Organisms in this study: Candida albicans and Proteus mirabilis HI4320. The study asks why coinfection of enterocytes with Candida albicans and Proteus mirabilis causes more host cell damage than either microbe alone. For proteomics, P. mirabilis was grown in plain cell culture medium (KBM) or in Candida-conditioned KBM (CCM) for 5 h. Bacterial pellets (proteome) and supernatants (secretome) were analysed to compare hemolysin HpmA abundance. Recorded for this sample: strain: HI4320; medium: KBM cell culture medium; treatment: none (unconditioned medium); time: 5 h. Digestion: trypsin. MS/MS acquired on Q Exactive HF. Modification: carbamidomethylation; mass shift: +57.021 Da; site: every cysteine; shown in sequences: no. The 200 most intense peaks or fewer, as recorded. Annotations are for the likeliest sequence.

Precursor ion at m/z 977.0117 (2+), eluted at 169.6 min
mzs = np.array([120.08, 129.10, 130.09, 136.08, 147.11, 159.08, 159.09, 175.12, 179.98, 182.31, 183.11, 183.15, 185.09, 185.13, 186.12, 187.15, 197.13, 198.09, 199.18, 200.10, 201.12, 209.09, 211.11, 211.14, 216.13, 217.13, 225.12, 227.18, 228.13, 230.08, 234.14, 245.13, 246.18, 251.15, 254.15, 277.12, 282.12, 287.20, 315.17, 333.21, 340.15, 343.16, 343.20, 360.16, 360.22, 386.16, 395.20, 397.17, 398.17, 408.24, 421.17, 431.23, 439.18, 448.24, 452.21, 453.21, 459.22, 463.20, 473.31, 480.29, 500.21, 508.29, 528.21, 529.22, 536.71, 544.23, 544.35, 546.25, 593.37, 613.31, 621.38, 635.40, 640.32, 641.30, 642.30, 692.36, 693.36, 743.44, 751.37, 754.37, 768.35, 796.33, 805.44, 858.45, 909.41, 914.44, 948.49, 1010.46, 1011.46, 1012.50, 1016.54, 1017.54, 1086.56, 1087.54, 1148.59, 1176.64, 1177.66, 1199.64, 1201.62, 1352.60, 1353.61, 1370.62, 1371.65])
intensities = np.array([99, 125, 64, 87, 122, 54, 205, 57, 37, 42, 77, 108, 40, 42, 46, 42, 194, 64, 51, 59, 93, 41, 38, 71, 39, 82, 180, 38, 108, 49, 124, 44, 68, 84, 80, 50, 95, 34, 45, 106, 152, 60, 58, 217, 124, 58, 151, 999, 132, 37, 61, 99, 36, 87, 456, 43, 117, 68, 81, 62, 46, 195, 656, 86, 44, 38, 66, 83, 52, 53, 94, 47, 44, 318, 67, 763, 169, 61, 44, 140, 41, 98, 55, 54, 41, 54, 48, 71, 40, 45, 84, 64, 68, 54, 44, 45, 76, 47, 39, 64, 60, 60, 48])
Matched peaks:
- 147.11: y1
- 234.14: y2
- 333.21: y3
- 448.24: y4
- 692.36: y6
- 805.44: y7
- 1086.56: y10
- 1199.64: y11
- 225.12: b2
- 340.15: b3
- 397.17: b4
- 528.21: b5
- 641.30: b6
- 754.37: b7
- 1148.59: b11
- 129.10: y1-H2O
- 130.09: y1-NH3
- 216.13: y2-H2O
- 1012.50: y9-NH3
- 197.13: a2
- 500.21: a5
- 183.15: internal IP-CO
- 199.18: internal LL-CO
- 211.14: internal IP
- 217.13: internal ML-CO
- 227.18: internal LL
- 245.13: internal ML
- 251.15: internal HI
- 282.12: internal GSH
- 360.16: internal PFD
- 395.20: internal LGSH
- 459.22: internal PFDV
- 546.25: internal PFDVS
- 120.08: Imm-F
- 398.17: b4 iso1
- 529.22: b5 iso1
- 642.30: b6 iso1
- 693.36: y6 iso1
Candidate peptides:
1) [Gln->pyro-Glu]-QIDGMLLLGSHIPFDVSK | secure
Precursor error: +0.6 ppm
Bonds covered: 13 of 17
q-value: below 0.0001
Observed mass: 1952.009 Da
Residues whose order the peaks leave open: Q1-I2, G9-H11, P13-F14